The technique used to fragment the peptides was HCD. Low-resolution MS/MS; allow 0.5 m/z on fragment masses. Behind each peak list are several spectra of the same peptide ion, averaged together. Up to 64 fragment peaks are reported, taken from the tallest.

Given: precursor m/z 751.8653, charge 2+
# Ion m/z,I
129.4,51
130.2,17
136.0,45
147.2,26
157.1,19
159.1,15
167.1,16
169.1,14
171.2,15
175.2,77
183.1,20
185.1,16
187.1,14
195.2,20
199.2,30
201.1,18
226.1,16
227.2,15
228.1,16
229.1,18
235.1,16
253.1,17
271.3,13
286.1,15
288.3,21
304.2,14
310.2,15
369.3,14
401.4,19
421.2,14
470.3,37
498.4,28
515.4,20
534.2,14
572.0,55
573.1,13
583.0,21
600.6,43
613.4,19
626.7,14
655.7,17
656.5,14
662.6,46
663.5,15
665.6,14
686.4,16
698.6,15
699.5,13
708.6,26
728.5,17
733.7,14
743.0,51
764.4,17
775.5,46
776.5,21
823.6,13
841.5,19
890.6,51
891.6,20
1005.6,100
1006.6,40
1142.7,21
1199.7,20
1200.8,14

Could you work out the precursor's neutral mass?
A neutral mass of 1501.716 Da follows from (m/z − 1.00728) × 2.

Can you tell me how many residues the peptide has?
The peptide is 13 residues long.

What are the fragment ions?
147.2,a2
157.1,b2-H2O
175.2,y1 or b2
271.3,y2-NH3
286.1,b3-H2O
288.3,y2
304.2,b3
401.4,y3
470.3,a5
498.4,y4-NH3 or b5
515.4,y4
572.0,y9^2+
600.6,y10^2+
613.4,b6
662.6,y5
663.5,y5 M+1
708.6,y12^2+
728.5,b7
743.0,prec-H2O^2+
775.5,y6
776.5,y6 M+1
841.5,b8
890.6,y7
891.6,y7 M+1
1005.6,y8
1006.6,y8 M+1
1142.7,y9
1199.7,y10
1200.8,y10 M+1

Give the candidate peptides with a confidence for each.
SSEGHDDIFNLLR
Confidence: firm, 99%
Alternatives: none

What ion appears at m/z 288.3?
That peak, m/z 288.3, is y2: the last 2 residues (LR), charge 1+.

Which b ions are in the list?
b3, b6, b7 and b8.

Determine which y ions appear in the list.
y2, y3, y4, y5, y6, y7, y8, y9, y10 and y12.